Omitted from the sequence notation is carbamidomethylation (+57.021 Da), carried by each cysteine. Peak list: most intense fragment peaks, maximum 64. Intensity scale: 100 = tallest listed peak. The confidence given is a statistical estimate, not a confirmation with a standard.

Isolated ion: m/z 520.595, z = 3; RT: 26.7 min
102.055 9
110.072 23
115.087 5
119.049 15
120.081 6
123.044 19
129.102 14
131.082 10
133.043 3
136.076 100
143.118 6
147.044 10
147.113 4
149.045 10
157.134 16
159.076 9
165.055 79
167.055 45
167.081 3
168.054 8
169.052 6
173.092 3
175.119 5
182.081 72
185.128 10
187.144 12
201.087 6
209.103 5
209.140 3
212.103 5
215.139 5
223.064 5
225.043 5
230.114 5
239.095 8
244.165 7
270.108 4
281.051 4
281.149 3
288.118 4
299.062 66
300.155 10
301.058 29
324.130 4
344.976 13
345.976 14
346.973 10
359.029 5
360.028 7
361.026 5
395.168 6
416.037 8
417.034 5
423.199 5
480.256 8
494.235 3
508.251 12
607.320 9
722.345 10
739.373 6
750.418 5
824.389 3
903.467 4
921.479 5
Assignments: y1 = 182.081, y2 = 281.149, b2 = 185.128, b3 = 300.155, b5 = 508.251, b6 = 607.320, b7 = 722.345, b9 = 921.479, b9-H2O = 903.467, a2 = 157.134, a5 = 480.256, int(SAA-H2O) = 212.103, int(SAA) = 230.114, int(AES-H2O) = 270.108, int(AES) = 288.118, int(DAH) = 324.130, int(ADAH) = 395.168, int(DAHV) = 423.199, immonium E = 102.055, immonium H = 110.072, immonium Y = 136.076
Peptide: IADAHVDKAESAAVY
Est. probability: 0.99
Intensity explained: 39% | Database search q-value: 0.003 | Protein: Histidine-rich glycoprotein (hrg, A0A915VF08) | Organism: Equus caballus | Termini: one end was not made by the enzyme

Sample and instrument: Sample from Equus caballus. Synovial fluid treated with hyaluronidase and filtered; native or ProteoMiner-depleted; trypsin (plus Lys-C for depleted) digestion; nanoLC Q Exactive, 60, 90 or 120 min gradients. Experimental condition: material: synovial fluid; extract: native (no depletion). The enzyme used for digestion was trypsin. Instrument for these spectra: Q Exactive.